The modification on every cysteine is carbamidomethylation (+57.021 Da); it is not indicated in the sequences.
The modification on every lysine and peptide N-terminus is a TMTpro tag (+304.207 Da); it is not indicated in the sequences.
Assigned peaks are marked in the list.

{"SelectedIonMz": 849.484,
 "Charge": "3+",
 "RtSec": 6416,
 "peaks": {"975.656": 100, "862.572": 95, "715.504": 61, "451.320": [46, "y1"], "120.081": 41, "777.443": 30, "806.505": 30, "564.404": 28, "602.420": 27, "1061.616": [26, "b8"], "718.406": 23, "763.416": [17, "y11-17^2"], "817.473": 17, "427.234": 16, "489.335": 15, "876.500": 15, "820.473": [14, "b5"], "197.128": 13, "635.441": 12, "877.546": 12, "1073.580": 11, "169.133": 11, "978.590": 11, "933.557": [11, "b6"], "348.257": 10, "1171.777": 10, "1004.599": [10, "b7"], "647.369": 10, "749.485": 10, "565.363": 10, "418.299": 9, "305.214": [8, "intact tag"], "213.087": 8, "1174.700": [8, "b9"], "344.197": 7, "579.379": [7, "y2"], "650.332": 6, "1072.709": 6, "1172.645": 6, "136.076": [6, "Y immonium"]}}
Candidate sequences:
* SIVSELAGLLSAMEYVQK	90%
Molecular formula: C102[13C]14H194N22[15N]4O34S | Monoisotopic mass: 2545.4323 Da | Explained intensity: 19% | Protein match: Signal transducer and activator of transcription 3 (Stat3, P52631) | Protein positions: 216-233 | Organism: Rattus norvegicus | Observed mass: 2545.430 Da | Order taken from the database: S1-E5, L10-V16
Probable second peptide in the scan: LAIIFLPVFTFTAGNALK/3 at m/z 848.85, with 489.335 [b2]; 564.404 [y2]; 602.420 [b3]; 635.441 [y3]; 715.504 [b4]; 749.485 [y4]; 806.505 [y5]; 862.572 [b5]; 877.546 [y6]; 975.656 [b6]; 978.590 [y7]; 1072.709 [b7]; 1171.777 [b8]

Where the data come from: The biological material was derived from Rattus norvegicus. Conditions of this sample: material: hippocampus; time: aged (70 weeks old at start); tmt mix: ethanol gavage and water gavage rats; fraction: 21. Proteins were subjected to digestion with trypsin. Spectra were acquired on Q Exactive HF.